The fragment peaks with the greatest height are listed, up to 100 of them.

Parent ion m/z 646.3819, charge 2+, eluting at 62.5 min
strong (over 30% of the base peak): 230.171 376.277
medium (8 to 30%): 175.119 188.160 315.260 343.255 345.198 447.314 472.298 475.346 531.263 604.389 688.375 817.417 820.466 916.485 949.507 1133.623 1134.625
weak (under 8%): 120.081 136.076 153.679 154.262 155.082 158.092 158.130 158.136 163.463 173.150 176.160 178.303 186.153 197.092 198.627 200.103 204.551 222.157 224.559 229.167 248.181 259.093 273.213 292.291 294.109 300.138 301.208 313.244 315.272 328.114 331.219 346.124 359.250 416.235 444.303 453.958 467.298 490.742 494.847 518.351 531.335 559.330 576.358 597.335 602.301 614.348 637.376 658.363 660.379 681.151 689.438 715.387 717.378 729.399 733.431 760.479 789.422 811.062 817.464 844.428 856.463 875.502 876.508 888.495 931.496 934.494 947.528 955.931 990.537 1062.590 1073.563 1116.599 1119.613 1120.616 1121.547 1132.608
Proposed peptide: (+229.16)-IESEEVK(+229.16) (confidence 0.50); alternatively (+229.16)-LESEEVK(+229.16) (confidence 0.50)
Mass alone cannot separate the I and L versions.
Assignments, taking the likeliest candidate: 376.277 -> y1 | 475.346 -> y2 | 604.389 -> y3 | 733.431 -> y4 | 820.466 -> y5 | 949.507 -> y6 | 343.255 -> b1 | 472.298 -> b2 | 559.330 -> b3 | 688.375 -> b4 | 817.417 -> b5 | 916.485 -> b6 | 359.250 -> y1-NH3 | 931.496 -> y6-H2O | 315.260 -> a1 | 444.303 -> a2 | 531.335 -> a3 | 660.379 -> a4 | 789.422 -> a5 | 888.495 -> a6 | 637.376 -> prec-H2O++ | 328.114 -> ESE-H2O internal | 346.124 -> ESE internal | 230.171 -> tag ion

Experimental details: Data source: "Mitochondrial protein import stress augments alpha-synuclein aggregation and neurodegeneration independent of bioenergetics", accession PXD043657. Sample from Mus musculus. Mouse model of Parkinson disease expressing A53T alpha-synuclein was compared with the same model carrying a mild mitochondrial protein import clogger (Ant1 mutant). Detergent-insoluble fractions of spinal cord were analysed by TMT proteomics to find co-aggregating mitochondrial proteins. Sample conditions: material: spinal cord, Triton X-100 insoluble fraction; extract: 0.5% Triton X-100 insoluble fraction. Protein cleavage by trypsin. Mass spectrometer used: Orbitrap Fusion Lumos.